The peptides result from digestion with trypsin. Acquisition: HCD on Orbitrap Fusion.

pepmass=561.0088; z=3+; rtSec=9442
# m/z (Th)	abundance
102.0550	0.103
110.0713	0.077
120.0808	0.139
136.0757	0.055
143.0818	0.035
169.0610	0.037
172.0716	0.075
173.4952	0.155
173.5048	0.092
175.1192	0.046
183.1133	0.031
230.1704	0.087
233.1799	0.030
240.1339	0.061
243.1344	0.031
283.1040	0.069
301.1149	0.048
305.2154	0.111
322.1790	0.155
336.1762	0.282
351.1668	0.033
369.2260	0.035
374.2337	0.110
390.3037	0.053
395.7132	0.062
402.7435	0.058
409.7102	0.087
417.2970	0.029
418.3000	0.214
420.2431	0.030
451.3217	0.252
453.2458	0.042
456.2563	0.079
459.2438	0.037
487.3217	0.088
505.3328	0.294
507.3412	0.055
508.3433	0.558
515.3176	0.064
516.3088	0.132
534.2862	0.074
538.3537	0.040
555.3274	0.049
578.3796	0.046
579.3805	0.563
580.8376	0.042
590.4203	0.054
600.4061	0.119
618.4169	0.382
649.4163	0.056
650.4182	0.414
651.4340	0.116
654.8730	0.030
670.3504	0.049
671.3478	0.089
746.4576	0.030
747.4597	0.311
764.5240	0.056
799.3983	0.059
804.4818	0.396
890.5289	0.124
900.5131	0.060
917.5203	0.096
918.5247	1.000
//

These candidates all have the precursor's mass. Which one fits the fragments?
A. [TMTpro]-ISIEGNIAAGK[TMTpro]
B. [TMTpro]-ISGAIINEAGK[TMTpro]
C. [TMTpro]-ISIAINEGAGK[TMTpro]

Choose A, [TMTpro]-ISIEGNIAAGK[TMTpro]. Series b and y, matched ions: 10 for A, 5 for B and 6 for C.

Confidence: high
Fragment matches:
m/z 102.0550: Imm-E
m/z 143.0818: AA internal
m/z 172.0716: GN internal
m/z 243.1344: IE internal
m/z 283.1040: EGN-H2O internal
m/z 301.1149: EGN internal
m/z 305.2154: tag ion
m/z 390.3037: a1
m/z 418.3000: b1
m/z 451.3217: y1
m/z 487.3217: b2-H2O
m/z 505.3328: b2
m/z 508.3433: y2
m/z 579.3805: y3
m/z 590.4203: a3
m/z 600.4061: b3-H2O
m/z 618.4169: b3
m/z 650.4182: y4
m/z 747.4597: b4
m/z 804.4818: b5
m/z 890.5289: a6
m/z 900.5131: b6-H2O
m/z 918.5247: b6